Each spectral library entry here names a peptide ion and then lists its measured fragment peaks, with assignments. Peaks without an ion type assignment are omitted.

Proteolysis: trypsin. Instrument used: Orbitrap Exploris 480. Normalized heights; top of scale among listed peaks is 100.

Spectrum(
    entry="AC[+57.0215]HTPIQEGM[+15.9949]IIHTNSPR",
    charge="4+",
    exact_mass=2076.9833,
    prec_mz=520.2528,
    Mz=[110.071, 175.119, 442.190, 470.181, 473.247, 539.241, 567.236, 574.294, 652.324, 680.317, 711.353, 824.438, 937.522, 1077.578, 1141.570, 1206.621, 1252.609, 1270.620, 1381.653, 1398.679],
    int=[31, 22, 10, 28, 11, 8, 17, 39, 40, 16, 100, 44, 14, 18, 29, 18, 12, 24, 41, 9],
    label=["imm(H)", "y1", "a4", "b4", "y4", "a5", "b5", "y5", "a6", "b6", "y6", "y7", "y8", "y10-CH4SO", "y10", "y11-CH4SO", "y11-H2O", "y11", "y12-NH3", "y12"]
)
How sure: 99%

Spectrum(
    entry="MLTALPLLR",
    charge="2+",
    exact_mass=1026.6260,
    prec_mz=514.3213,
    Mz=[145.097, 155.082, 173.092, 175.119, 183.149, 187.144, 197.129, 199.181, 211.145, 215.139, 217.137, 227.175, 245.132, 268.166, 271.177, 286.177, 324.228, 328.169, 346.180, 399.206, 481.313, 498.340, 594.399, 611.424, 682.461, 765.500, 783.508, 878.581, 896.592],
    int=[1, 3, 15, 7, 1, 1, 1, 3, 2, 3, 40, 2, 9, 2, 1, 3, 1, 4, 4, 3, 9, 51, 1, 19, 30, 2, 100, 9, 16],
    label=["internal-TA-CO", "internal-TA-H2O", "internal-TA", "y1", "internal-LP-CO", "internal-LT-CO", "internal-LT-H2O", "internal-LL-CO", "internal-LP", "internal-LT", "a2", "internal-LL", "b2", "internal-LTA-H2O", "y2-NH3", "internal-LTA", "internal-LPL", "b3-H2O", "b3", "b4-H2O", "y4-NH3", "y4", "y5-NH3", "y5", "y6", "y7-H2O", "y7", "y8-H2O", "y8"]
)
How sure: 99%

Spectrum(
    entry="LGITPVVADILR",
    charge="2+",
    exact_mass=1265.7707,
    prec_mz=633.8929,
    Mz=[143.118, 171.113, 175.119, 272.161, 284.198, 300.155, 367.235, 385.244, 401.287, 587.347, 686.419, 785.484, 882.541, 983.591],
    int=[11, 15, 11, 8, 6, 5, 6, 6, 5, 9, 19, 11, 100, 24],
    label=["a2", "b2", "y1", "internal-GIT", "b3", "internal-ADI", "b4-H2O", "b4", "y3", "y5", "y6", "y7", "y8", "y9"]
)
How sure: 99%

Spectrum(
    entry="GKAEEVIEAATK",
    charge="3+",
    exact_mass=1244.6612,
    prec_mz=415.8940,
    Mz=[120.081, 129.102, 130.086, 147.113, 155.081, 173.092, 186.124, 201.087, 230.150, 248.161, 272.124, 314.171, 319.197, 330.129, 368.194, 386.204, 390.235, 429.198, 497.234, 501.267, 515.246, 519.277, 586.322, 596.300, 614.313, 632.361, 727.394],
    int=[15, 53, 19, 41, 7, 10, 14, 16, 9, 34, 6, 7, 25, 16, 7, 10, 44, 9, 14, 36, 44, 100, 30, 18, 68, 54, 7],
    label=["b3-H2O++", "y1-H2O", "y1-NH3", "y1", "internal-AT-H2O", "internal-AT", "b2", "internal-AE", "y2-H2O", "y2", "internal-EAA", "internal-IEA", "y3", "internal-AEE", "b4-H2O", "b4", "y4", "internal-AEEV", "b5-H2O", "y5-H2O", "b5", "y5", "a6", "b6-H2O", "b6", "y6", "b7"]
)
How sure: 99%